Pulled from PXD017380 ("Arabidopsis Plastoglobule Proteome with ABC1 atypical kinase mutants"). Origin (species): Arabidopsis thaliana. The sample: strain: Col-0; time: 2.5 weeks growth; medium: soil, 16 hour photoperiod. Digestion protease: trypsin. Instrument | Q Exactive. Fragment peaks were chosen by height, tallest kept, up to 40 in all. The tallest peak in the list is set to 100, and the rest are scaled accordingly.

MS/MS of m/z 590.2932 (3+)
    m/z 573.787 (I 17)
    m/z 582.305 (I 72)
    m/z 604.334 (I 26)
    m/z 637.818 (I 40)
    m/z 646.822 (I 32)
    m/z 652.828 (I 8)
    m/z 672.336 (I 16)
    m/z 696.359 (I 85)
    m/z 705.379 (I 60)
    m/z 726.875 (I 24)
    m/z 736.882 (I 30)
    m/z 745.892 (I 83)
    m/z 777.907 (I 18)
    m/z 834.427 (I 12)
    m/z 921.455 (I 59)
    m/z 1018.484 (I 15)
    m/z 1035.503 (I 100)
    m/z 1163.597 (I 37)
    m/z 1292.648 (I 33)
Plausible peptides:
1. DYVVEKNSETADTLGK (0.99)
Mods: none
Chemical formula: C75H121N19O30
Calculated monoisotopic mass: 1767.8527 Da
Measured neutral mass: 1767.858 Da
Labelled peaks:
y10	1035.503
y13^2+	696.359
y14^2+	745.892
y11^2+	582.305
y7	705.379
y9	921.455
y12-H2O^2+	637.818
y11	1163.597
y12	1292.648
y12^2+	646.822
y14-H2O^2+	736.882
y6	604.334
y11-NH3^2+	573.787
y10-NH3	1018.484
y8	834.427